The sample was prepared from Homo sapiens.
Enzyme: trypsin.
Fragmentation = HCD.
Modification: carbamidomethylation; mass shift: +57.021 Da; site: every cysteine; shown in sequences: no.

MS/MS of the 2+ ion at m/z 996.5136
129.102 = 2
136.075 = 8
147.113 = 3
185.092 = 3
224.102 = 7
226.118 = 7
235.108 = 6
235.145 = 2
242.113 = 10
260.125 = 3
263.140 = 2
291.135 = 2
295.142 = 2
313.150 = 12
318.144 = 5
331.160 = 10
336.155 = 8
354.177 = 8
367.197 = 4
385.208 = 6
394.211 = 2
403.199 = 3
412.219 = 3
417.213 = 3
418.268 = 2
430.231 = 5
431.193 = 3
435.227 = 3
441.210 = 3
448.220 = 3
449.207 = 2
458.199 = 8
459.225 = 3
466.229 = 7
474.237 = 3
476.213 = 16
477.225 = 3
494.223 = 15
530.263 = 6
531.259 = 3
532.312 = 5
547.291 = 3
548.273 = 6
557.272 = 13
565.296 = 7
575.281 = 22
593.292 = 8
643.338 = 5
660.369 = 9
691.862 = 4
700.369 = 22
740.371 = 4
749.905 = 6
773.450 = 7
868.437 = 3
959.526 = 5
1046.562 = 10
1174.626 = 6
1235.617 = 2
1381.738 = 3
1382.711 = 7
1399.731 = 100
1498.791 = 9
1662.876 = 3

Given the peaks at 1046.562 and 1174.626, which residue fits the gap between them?
The spacing of 128.064 matches glutamine (Q), whose residue mass is 128.059.

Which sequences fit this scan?
GTTAYVPQQSWIQNGTIK
Assignment confidence: 0.99

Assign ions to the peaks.
1399.731: y12 | 575.281: b6-H2O | 700.369: y12(2+) | 476.213: b5-H2O | 494.223: b5 | 313.150: b4-H2O | 331.160: b4 | 1046.562: y9 | 242.113: b3-H2O | 660.369: y6 | 1498.791: y13 | 354.177: int. PQQ | 593.292: b6 | 336.155: int. TAY | 136.075: Y immonium | 1382.711: y12-NH3 | 773.450: y7 | 226.118: int. PQ | 565.296: a6 | 466.229: a5 | 1174.626: y10 | 749.905: y13(2+) | 235.108: int. AY | 318.144: int. TAY-H2O | 532.312: y5 | 959.526: y8 | 643.338: y6-NH3 | 740.371: int. PQQSWI | 691.862: y12-NH3(2+) | 1381.738: y12-H2O | 441.210: int. PQQS | 147.113: y1 | 260.125: b3 | 418.268: y4 | 129.102: y1-H2O | 263.140: int. YV | 235.145: int. YV-CO

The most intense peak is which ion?
Ion y12 is the peak at m/z 1399.731: the last 12 residues (PQQSWIQNGTIK), charge 1+.